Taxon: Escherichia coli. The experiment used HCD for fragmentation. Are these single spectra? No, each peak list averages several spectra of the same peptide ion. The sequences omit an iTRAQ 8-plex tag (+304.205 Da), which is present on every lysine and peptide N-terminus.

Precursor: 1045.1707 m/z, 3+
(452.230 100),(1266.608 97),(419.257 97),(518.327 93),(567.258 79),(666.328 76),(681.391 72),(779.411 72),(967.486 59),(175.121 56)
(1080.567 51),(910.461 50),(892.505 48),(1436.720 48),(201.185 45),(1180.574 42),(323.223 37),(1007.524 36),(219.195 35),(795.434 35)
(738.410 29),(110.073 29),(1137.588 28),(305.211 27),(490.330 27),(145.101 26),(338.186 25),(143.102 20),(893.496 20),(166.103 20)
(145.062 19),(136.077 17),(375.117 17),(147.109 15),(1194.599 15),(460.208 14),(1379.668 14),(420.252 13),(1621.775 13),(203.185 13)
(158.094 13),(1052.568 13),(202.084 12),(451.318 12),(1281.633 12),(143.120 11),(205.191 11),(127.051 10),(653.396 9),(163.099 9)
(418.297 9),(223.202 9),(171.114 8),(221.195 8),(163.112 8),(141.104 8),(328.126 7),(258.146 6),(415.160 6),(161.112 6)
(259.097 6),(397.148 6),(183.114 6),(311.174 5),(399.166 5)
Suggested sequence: NVYGGN(+0.98)GLGGSGSSGGAGLSGDDIIVDNYR
Confidence: 0.99
Formula: C124[13C]7H205N38[15N]O50
Calculated mass: 3132.4903 Da
Matched intensity: 77%
Cleavages seen: 23 of 29
Ions assigned:
127.051  int(GS-H2O)
136.077  Imm-Y
143.120  int(GL-CO)
145.062  int(GS)
158.094  y1-NH3
171.114  int(GL)
175.121  y1
202.084  int(GGS)
258.146  int(GLS)
305.211  whole tag
338.186  y2
375.117  int(SGDD)
419.257  b1
452.230  y3
490.330  a2
518.327  b2
567.258  y4
653.396  a3
666.328  y5
681.391  b3
738.410  b4
779.411  y6
795.434  b5
892.505  y7
893.496  y7 13C
910.461  b6
967.486  b7
1007.524  y8
1052.568  a8
1080.567  b8
1137.588  b9
1194.599  b10
1266.608  y11
1281.633  b11
1379.668  y12
1436.720  y13
1621.775  y16